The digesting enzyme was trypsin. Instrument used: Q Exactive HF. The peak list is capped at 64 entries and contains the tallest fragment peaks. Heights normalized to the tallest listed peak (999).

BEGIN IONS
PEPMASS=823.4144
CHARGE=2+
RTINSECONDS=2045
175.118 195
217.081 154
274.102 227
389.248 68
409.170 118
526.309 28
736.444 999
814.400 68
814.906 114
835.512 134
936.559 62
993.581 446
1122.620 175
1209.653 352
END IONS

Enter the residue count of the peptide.
15 amino acid residues.

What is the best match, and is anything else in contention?
SEGYSEGTVPLHTLR (confidence 99%)

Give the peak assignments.
175.118 [y1], 217.081 [b2], 274.102 [b3], 389.248 [y3], 526.309 [y4], 736.444 [y6], 814.400 [precursor-H2O++], 814.906 [precursor-H2O++ M+1], 835.512 [y7], 936.559 [y8], 993.581 [y9], 1122.620 [y10], 1209.653 [y11]

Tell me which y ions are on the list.
y1, y3, y4, y6, y7, y8, y9, y10 and y11.

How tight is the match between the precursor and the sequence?
theoretical_mz=823.4127; error=+2.1 ppm.